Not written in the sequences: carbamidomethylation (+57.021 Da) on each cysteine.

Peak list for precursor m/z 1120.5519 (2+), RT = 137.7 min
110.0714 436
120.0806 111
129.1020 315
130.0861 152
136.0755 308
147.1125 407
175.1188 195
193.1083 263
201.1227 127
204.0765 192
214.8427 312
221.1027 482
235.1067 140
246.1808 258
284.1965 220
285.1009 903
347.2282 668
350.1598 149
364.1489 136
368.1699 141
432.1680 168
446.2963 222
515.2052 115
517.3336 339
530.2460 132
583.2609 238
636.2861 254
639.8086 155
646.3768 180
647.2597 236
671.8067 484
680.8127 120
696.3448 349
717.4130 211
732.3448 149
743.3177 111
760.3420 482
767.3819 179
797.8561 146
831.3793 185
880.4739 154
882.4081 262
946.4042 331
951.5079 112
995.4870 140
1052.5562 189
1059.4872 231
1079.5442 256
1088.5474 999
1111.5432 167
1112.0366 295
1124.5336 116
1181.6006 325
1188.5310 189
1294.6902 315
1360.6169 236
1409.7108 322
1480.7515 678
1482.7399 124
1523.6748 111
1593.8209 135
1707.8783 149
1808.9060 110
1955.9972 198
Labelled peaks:
147.1125,y_1 +K
246.1808,y_2 +V
347.2282,y_3 +T
446.2963,y_4 +V
517.3336,y_5 +A
646.3768,y_6 +E
717.4130,y_7 +A
880.4739,y_8 +Y
951.5079,y_9 +A
1052.5562,y_10 +T
1181.6006,y_11 +E
1294.6902,y_12 +I
1409.7108,y_13 +D
1480.7515,y_14 +A
1593.8209,y_15 +L
1707.8783,y_16 +N
1955.9972,y_18 +FT
285.1009,b_2 +HM[+15.9949]
432.1680,b_3 +F
647.2597,b_5 +TN
760.3420,b_6 +L
831.3793,b_7 +A
946.4042,b_8 +D
1059.4872,b_9 +I
1188.5310,b_10 +E
1360.6169,b_12 +TA
680.8127,b_12++
1523.6748,b_13 +Y
797.8561,b_14++ +A
129.1020,y_1-H2O
130.0861,y_1-NH3
221.1027,b_2-CH4SO
368.1699,b_3-CH4SO
515.2052,b_4-H2O
583.2609,b_5-CH4SO
696.3448,b_6-CH4SO
743.3177,b_6-NH3
767.3819,b_7-CH4SO
882.4081,b_8-CH4SO
995.4870,b_9-CH4SO
1124.5336,b_10-CH4SO
636.2861,b_11-H2O++
671.8067,b_12-H2O++
732.3448,a_6
1088.5474,prec-CH4SO++
1111.5432,prec-H2O++
1112.0366,prec-NH3++
201.1227,internal VT
235.1067,internal AY
364.1489,internal YAE
110.0714,immonium H
120.0806,immonium F
136.0755,immonium Y
Leading candidate: HM[+15.9949]FTNLADIETAYAEAVTVK, high
Molecular formula: C99H154N24O33S | Calculated mass: 2239.0831 Da | Precursor mass error: +2.7 ppm | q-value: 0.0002 | Measured neutral mass: 2239.089 Da | Order not shown by the fragments: H1-M2

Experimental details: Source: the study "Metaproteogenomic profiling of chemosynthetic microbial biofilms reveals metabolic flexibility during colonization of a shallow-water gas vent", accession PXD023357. Sample details: organism: microbial mat metagenome (Epsilon- and Gammaproteobacteria); material: filamentous microbial biofilm; setting: shallow-water marine gas vent, about 3 m depth; extract: total protein, Laemmli buffer and urea, in-gel trypsin digest; method: label-free nanoLC-MS/MS, C18, Q Exactive HF, data-dependent acquisition. Enzymatic digestion was performed using trypsin.